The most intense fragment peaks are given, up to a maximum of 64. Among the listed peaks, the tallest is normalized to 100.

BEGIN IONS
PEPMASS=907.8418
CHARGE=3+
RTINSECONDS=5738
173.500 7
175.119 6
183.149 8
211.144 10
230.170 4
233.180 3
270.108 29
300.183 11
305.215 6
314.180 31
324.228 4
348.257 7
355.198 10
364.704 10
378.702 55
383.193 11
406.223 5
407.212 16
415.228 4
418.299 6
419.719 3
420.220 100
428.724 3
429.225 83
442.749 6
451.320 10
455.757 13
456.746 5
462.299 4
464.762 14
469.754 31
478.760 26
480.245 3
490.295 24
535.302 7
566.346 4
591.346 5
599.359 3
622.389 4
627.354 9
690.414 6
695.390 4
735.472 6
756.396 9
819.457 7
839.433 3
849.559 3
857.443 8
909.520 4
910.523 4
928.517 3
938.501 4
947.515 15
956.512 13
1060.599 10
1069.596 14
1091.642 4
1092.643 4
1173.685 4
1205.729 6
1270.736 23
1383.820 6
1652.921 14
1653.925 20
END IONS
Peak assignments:
- y1+, 175.119
- IP-CO internal, 183.149
- IP internal, 211.144
- PGD internal, 270.108
- cleaved tag, 305.215
- b3++, 314.180
- LPL internal, 324.228
- b4++, 378.702
- IPGD internal, 383.193
- b5-H2O++, 420.220
- b5++, 429.225
- a2+, 462.299
- b6-H2O++, 469.754
- b6++, 478.760
- PGDLP internal, 480.245
- b2+, 490.295
- b7++, 535.302
- y5+, 591.346
- a3+, 599.359
- b3+, 627.354
- y6+, 690.414
- b4+, 756.396
- y7+, 819.457
- b5-H2O+, 839.433
- b5+, 857.443
- a6+, 928.517
- b6-H2O+, 938.501
- y8+, 947.515
- b6+, 956.512
- y9+, 1060.599
- b7+, 1069.596
- y10+, 1173.685
- y11+, 1270.736
- y12+, 1383.820
- y15+, 1652.921
- y15+ isotope, 1653.925
Candidate peptides:
#1 [+304.2071]-GQHETVIPGDLPLIQEVTTTLR 0.99
Molecular formula: C114[13C]7H202N30[15N]2O38
Calculated monoisotopic mass: 2720.5033 Da
Precursor mass error: +0.1 ppm
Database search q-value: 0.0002
Neutral mass: 2720.504 Da
Order not shown by the fragments: G1-Q2, P8-D10, T18-L21

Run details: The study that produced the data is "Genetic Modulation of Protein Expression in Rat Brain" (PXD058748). Material from Rattus norvegicus was analysed. Digestion: trypsin. Peptides were fragmented with HCD and the spectra were recorded on Orbitrap Fusion.